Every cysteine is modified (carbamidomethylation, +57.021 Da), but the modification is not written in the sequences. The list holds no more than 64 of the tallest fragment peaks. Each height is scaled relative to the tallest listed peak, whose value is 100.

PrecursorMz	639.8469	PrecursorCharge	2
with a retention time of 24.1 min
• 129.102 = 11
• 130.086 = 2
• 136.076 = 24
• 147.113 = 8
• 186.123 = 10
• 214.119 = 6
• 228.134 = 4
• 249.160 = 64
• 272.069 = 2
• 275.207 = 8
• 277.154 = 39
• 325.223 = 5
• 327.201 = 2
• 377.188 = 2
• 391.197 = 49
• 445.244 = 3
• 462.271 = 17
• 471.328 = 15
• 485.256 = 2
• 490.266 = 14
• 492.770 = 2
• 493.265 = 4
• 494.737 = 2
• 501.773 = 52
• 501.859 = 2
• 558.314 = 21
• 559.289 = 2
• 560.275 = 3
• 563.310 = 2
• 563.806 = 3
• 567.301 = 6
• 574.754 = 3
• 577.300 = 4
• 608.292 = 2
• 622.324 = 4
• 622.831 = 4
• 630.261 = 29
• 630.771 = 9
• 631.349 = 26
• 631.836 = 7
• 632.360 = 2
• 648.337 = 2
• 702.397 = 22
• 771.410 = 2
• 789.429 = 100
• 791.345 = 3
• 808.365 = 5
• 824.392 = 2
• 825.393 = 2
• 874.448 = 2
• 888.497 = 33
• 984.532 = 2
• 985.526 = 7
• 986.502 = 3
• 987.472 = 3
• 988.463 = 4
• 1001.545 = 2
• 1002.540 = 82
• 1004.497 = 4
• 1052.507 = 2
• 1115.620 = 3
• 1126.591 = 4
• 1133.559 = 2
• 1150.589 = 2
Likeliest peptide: YLNVSACPVKK (confident, 99%)
Modifications: only the fixed ones; Theoretical neutral mass: 1277.6802 Da; Error: -0.7 ppm; Observed mass: 1277.679 Da; Residues the ladder does not order: P8-V9
Peak labels: y1 = 147.113; y2 = 275.207; y4 = 471.328; y6 = 702.397; y7 = 789.429; y8 = 888.497; y9 = 1002.540; y9^2 = 501.773; y10 = 1115.620; y10^2 = 558.314; b2 = 277.154; b3 = 391.197; b4 = 490.266; b5 = 577.300; b6 = 648.337; b7 = 808.365; y1-18 = 129.102; y1-17 = 130.086; y7-18 = 771.410; y9-18 = 984.532; y9-18^2 = 492.770; y9-17^2 = 493.265; b5-18 = 559.289; b5-17 = 560.275; b7-17 = 791.345; a2 = 249.160; a4 = 462.271; internal NV-28 = 186.123; internal NV = 214.119; internal LN = 228.134; internal PVK = 325.223; internal LNV = 327.201; internal CPVK = 485.256; Y immonium = 136.076

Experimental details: Experimental condition: run type: standard. Fragmentation technique: HCD. The peptides are synthetic standards.